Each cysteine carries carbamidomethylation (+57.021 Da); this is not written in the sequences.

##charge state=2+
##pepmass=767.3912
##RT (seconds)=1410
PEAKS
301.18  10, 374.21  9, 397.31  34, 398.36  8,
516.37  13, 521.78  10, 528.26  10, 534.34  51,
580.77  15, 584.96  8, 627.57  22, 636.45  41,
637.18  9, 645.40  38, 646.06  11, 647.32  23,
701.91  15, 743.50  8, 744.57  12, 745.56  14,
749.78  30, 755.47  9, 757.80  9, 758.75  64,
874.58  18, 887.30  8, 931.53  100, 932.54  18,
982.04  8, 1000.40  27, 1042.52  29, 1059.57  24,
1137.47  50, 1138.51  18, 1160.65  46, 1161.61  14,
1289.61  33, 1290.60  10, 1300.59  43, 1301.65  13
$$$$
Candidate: MIETQGLNIHYSK, probability 0.99
Mods: none
Elemental formula: C67H108N18O21S
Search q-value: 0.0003
Protein: 3-deoxy-7-phosphoheptulonate synthase (aroF, A0A1F2PIE3)
Location: 20-32
Taxon: Acetobacterium wieringae
Measured neutral mass: 1532.768 Da
Order not shown by the fragments: L7-N8, S12-K13
Matched peaks: 931.53 (y8+) | 758.75 (precursor-H2O++) | 534.34 (y4+) | 1137.47 (b10+) | 1160.65 (y10+) | 1300.59 (b11+) | 636.45 (y11-H2O++) | 645.40 (y11++) | 397.31 (y3+) | 1289.61 (y11+) | 1042.52 (y9-NH3+) | 1000.40 (b9+) | 1059.57 (y9+) | 647.32 (y5+) | 932.54 (y8+ isotope) | 1138.51 (b10+ isotope) | 874.58 (y7+) | 580.77 (y10++) | 701.91 (y12++) | 1161.61 (y10+ isotope) | 1301.65 (b11+ isotope) | 516.37 (y4-H2O+) | 1290.60 (y11+ isotope) | 374.21 (b3+) | 755.47 (b7-H2O+) | 887.30 (b8+) | 398.36 (y3+ isotope)

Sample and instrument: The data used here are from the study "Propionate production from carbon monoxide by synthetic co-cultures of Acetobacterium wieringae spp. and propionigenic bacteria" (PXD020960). Organisms in this study: Acetobacterium wieringae and Anaerotignum neopropionicum DSM 3847. The sample: strain: Acetobacterium wieringae strain JM + Anaerotignum neopropionicum DSM 3847; material: cell pellet; treatment: carbon monoxide with 20 mM acetate; medium: basal medium with 1 mM formate, 0.1 g/L yeast extract, 20 mM acetate, CO/N2/CO2 (50:30:20) headspace; time: day 4; extract: SDS lysate, in-gel trypsin digest; fraction: gel slice 1. Cleaved with trypsin. Spectra were recorded on LTQ Orbitrap using CID fragmentation. Fragment m/z values are accurate only to about 0.5.